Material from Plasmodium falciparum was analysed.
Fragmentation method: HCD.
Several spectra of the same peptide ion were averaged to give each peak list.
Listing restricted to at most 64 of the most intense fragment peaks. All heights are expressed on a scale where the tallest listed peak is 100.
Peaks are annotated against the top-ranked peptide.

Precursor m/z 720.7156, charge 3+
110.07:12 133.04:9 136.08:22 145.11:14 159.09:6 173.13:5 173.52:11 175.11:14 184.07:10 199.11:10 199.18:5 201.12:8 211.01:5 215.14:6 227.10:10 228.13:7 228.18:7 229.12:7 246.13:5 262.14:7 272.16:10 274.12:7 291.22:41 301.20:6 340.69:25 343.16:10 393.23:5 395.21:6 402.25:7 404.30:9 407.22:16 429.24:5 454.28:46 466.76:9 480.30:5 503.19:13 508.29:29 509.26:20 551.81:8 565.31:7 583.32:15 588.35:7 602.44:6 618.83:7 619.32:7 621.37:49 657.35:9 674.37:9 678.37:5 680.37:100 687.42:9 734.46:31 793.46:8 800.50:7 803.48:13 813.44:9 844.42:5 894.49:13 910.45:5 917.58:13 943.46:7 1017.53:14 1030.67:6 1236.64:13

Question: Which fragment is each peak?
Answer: 291.22 -> y1 | 454.28 -> y2 | 583.32 -> y3 | 680.37 -> y4 | 340.69 -> y4++ | 793.46 -> y5 | 395.21 -> b2 | 508.29 -> b3 | 621.37 -> b4 | 734.46 -> b5 | 894.49 -> b6 | 1236.64 -> b9 | 565.31 -> y3-H2O | 480.30 -> a3 | 173.13 -> int SI-CO | 199.11 -> int PE-CO | 201.12 -> int SI | 227.10 -> int PE | 228.13 -> int LN | 246.13 -> int LC[+57.0215]-CO | 274.12 -> int LC[+57.0215] | 343.16 -> int LND | 503.19 -> int C[+57.0215]LND | 133.04 -> immonium C(cam) | 136.08 -> immonium Y | 145.11 -> tag ion

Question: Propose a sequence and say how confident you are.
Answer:
1. [+144.1021]-YSILLC[+57.0215]LNDMIPEYK[+144.1021] [high, 99%]

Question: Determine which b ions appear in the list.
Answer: b2, b3, b4, b5, b6 and b9.

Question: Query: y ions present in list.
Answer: y1, y2, y3, y4 and y5.

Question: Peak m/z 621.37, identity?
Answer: m/z: 621.37 | Ion: b4 | Description: the first 4 residues (YSIL), charge 1+